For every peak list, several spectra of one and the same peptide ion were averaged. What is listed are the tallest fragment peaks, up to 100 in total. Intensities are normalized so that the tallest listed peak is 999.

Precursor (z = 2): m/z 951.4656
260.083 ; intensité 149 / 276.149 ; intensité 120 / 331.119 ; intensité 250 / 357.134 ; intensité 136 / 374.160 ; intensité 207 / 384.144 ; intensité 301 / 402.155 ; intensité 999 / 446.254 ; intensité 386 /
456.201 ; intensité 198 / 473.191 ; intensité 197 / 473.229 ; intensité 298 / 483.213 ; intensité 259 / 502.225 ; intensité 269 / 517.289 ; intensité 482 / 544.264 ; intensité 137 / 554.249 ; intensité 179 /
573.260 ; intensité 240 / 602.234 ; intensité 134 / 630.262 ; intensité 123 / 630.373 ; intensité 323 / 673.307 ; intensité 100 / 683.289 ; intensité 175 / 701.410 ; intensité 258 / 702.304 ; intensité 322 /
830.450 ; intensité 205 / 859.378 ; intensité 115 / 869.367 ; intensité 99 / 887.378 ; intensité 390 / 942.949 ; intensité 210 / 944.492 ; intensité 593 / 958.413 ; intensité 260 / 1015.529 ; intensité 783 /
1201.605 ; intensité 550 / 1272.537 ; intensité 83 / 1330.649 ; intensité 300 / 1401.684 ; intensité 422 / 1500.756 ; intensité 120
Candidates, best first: {"SGDAAVAEWANEALAGIEK": "99%"}
Chemical formula: C82H128N22O30
Monoisotopic mass: 1900.9167 Da
Fragment annotation: 260.083 = b3, 276.149 = y2, 331.119 = b4, 374.160 = a5, 384.144 = b5-H2O, 402.155 = b5, 446.254 = y4, 483.213 = b6-H2O, 517.289 = y5, 554.249 = b7-H2O, 630.373 = y6, 683.289 = b8-H2O, 701.410 = y7, 830.450 = y8, 859.378 = a9, 869.367 = b9-H2O, 887.378 = b9, 942.949 = p-NH3++, 944.492 = y9, 958.413 = b10, 1015.529 = y10, 1201.605 = y11, 1272.537 = b13, 1330.649 = y12, 1401.684 = y13, 1500.756 = y14

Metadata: The sample originates from Zea mays. Fragment ions were generated by CID.